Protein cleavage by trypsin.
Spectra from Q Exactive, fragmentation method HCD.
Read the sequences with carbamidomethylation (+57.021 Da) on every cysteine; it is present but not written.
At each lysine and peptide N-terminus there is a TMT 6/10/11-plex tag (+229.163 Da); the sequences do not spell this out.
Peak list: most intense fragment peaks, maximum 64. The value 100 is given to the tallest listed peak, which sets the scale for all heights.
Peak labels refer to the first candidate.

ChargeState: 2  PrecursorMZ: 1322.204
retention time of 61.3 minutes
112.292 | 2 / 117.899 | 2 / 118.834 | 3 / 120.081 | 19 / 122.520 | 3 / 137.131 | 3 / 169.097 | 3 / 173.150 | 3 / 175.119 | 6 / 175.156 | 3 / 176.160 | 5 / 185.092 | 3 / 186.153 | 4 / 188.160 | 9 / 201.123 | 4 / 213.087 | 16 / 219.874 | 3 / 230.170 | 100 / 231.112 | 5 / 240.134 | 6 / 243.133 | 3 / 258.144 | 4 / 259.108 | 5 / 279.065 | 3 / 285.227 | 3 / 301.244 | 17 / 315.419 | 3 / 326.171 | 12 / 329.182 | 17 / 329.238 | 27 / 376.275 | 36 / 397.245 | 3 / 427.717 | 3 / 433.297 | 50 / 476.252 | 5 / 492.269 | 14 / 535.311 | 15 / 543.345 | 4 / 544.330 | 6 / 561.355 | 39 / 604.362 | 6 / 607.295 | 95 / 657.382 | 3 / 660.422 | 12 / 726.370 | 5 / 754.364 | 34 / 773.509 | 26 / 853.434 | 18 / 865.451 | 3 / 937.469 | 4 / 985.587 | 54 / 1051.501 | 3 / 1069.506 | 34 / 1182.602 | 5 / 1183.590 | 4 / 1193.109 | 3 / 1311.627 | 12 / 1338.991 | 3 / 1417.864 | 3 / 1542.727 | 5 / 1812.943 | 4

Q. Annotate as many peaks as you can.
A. F immonium at 120.081 | int PD-CO at 185.092 | int VT at 201.123 | int PD at 213.087 | cleaved tag at 230.170 | int LE at 243.133 | int M[Dioxidation]D at 279.065 | a_1 at 301.244 | int PDL at 326.171 | b_1 at 329.238 | y_1 at 376.275 | y_2 at 433.297 | b_2 at 492.269 | y_3-H2O at 543.345 | y_3-NH3 at 544.330 | y_3 at 561.355 | b_3 at 607.295 | y_4 at 660.422 | a_4 at 726.370 | b_4 at 754.364 | y_5 at 773.509 | b_5 at 853.434 | y_7 at 985.587 | b_7-H2O at 1051.501 | b_7 at 1069.506 | b_9 at 1311.627

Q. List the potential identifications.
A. {"VM[Dioxidation]DFVTDLEFTVPDLVQGK": "very likely, 90%"}

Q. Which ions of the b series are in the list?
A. b1, b2, b3, b4, b5, b7 and b9.

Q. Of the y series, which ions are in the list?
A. y1, y2, y3, y4, y5 and y7.

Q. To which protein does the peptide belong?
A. Titin (Ttn, A2ASS6), residues 15326 to 15344.

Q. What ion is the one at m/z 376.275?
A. The identity of the m/z 376.275 peak is y_1: the last residue (K), charge 1+.